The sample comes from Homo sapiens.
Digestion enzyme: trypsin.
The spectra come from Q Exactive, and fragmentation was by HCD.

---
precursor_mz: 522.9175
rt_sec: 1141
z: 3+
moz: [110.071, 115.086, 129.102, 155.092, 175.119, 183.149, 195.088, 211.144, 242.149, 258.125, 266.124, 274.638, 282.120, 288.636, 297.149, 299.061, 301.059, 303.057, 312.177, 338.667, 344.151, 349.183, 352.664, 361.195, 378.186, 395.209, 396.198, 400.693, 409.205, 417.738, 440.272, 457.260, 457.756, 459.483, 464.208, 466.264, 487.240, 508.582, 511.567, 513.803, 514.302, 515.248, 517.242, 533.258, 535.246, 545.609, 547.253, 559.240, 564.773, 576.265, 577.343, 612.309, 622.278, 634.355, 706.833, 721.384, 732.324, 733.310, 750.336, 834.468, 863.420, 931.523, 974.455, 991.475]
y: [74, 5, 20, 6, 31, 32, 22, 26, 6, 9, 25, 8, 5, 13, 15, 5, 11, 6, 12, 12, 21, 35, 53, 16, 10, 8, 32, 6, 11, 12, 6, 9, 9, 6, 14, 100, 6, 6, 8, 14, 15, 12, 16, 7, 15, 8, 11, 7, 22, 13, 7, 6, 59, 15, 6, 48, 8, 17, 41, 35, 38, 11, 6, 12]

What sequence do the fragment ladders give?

The precursor appears at m/z 522.9175 with charge 3+; its neutral mass is 1565.731 Da.

Take water plus a proton (19.018) as the start and read the y series from the C-terminus:
y1 175.119: +156.101 = R
y3 349.183: +174.064 = a gap consistent with S + S
y4 464.208: +115.025 = D
y5 535.246: +71.038 = A
y6 622.278: +87.032 = S
y7 750.336: +128.058 = Q
y8 863.420: +113.084 = L/I
y9 991.475: +128.055 = Q
Between the last y ion and the whole peptide (MH+): 575.26 = a gap (residues unknown)

Here is the b series, read from the N-terminus and starting from a proton (1.007):
b2 195.088: +194.081 = tentatively G + H, order unknown
b3 282.120: +87.032 = S
b5 576.265: +294.145 = a gap consistent with F + F

Combined: [gap 194.081]S[gap 294.145]QLQSAD[gap 174.064]R. These steps give only the mass of each gap. I and L are not distinguished.

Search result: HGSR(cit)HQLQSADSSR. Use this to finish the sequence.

HG accounts for the 194.081 gap (calc. 194.080).
R(cit)H accounts for the 294.145 gap (calc. 294.144).
SS accounts for the 174.064 gap (calc. 174.064).
Peptide mass: 1565.729 Da (calculated).

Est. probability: 0.90
Fragment annotation: 110.07 = imm. H, 175.12 = y1+, 195.09 = b2+, 242.15 = internal QL, 266.12 = internal HQ, 282.12 = b3+, 288.64 = b5++, 344.15 = b6-NH3++, 349.18 = y3+, 352.66 = b6++, 400.69 = b7-NH3++, 409.21 = b7++, 464.21 = y4+, 487.24 = y9-H2O++, 517.24 = precursor-NH3+++, 535.25 = y5+, 559.24 = b5-NH3+, 564.77 = y10++, 576.27 = b5+, 622.28 = y6+, 706.83 = y13-NH3++, 732.32 = y7-H2O+, 733.31 = y7-NH3+, 750.34 = y7+, 863.42 = y8+, 974.46 = y9-NH3+, 991.48 = y9+